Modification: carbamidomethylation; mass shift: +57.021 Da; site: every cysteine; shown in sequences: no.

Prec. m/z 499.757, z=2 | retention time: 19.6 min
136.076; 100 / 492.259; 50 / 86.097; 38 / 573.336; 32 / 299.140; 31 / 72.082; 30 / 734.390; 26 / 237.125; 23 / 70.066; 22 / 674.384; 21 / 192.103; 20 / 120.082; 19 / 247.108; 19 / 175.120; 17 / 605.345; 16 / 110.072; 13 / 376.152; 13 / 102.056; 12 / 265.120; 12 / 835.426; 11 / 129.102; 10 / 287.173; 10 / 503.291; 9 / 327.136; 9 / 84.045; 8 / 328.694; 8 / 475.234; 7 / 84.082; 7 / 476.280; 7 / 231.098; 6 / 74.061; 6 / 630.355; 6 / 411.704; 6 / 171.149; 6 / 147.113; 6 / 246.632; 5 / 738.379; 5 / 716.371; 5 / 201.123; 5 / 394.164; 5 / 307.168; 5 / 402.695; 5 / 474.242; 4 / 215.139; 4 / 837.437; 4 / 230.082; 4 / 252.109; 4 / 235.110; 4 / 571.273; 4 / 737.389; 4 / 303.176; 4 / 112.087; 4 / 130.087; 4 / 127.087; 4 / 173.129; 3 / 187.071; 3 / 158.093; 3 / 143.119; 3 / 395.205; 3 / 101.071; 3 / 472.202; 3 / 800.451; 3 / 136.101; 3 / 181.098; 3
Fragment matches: 175.120 y1+ +R; 395.205 y3+ +YG; 492.259 y4+ +P; 246.632 y4++; 605.345 y5+ +L; 303.176 y5++; 734.390 y6+ +E; 835.426 y7+ +T; 265.120 b2+ +YT; 394.164 b3+ +E; 158.093 y1-NH3+; 475.234 y4-NH3+; 716.371 y6-H2O+; 247.108 b2-H2O+; 376.152 b3-H2O+; 237.125 a2+; 231.098 internal TE; 70.066 imm(P); 74.061 imm(T); 84.045 imm(E-H2O); 86.097 imm(L/I); 102.056 imm(E); 112.087 imm(R-NH3); 136.076 imm(Y)
Proposed peptides:
- YTELPYGR [99%]
Theoretical neutral mass: 997.4869 Da
Backbone bonds with an ion: 6 of 7
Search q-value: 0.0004
Protein: Cathepsin S (CTSS, P25774)

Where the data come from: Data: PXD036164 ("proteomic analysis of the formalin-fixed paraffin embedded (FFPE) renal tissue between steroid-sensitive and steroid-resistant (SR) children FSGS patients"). The analysed material came from Homo sapiens. The sample: material: kidney biopsy, formalin-fixed paraffin-embedded; clinical group: focal segmental glomerulosclerosis (children). Proteins were proteolysed with trypsin. Measured on Q Exactive HF (HCD).